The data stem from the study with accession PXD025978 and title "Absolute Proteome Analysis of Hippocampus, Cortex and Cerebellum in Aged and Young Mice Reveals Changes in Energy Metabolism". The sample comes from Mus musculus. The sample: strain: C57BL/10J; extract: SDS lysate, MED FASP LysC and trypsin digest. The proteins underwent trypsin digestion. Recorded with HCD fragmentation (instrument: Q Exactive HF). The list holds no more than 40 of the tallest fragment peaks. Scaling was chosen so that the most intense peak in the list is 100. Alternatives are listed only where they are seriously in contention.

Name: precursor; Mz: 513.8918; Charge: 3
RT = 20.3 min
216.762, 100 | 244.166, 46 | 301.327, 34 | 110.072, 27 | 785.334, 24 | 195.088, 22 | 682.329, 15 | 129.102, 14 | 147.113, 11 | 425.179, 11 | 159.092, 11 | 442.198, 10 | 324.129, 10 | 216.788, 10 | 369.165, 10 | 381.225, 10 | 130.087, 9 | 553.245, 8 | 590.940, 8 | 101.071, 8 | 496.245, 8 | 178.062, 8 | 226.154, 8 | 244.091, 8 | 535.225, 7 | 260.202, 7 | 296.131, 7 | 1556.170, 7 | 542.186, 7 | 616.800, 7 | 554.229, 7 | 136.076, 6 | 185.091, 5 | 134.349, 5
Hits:
- GHETQTTCWDHPK | 99%
Modifications: none
Formula: C65H94N20O22S
Precursor mass error: -2.4 ppm
Intensity explained: 55%
Cleavages seen: 10 of 12
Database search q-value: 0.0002
Measured neutral mass: 1538.654 Da
Matched peaks:
216.762, 100 "none" | 244.166, 46 "y2" | 301.327, 34 "none" | 110.072, 27 "immonium H" | 785.334, 24 "y6" | 195.088, 22 "b2" | 682.329, 15 "y5" | 129.102, 14 "y1-H2O" | 147.113, 11 "y1" | 425.179, 11 "b4" | 159.092, 11 "immonium W" | 442.198, 10 "none" | 324.129, 10 "b3" | 216.788, 10 "none" | 369.165, 10 "b7-H2O²⁺" | 381.225, 10 "y3" | 130.087, 9 "y1-NH3" | 553.245, 8 "b5" | 590.940, 8 "none" | 101.071, 8 "immonium Q" | 496.245, 8 "y4" | 178.062, 8 "none" | 226.154, 8 "y2-H2O" | 244.091, 8 "none" | 535.225, 7 "b5-H2O" | 260.202, 7 "none" | 296.131, 7 "a3" | 1556.170, 7 "none" | 542.186, 7 "internal CWDH" | 616.800, 7 "none" | 554.229, 7 "none" | 136.076, 6 "none" | 185.091, 5 "none" | 134.349, 5 "none"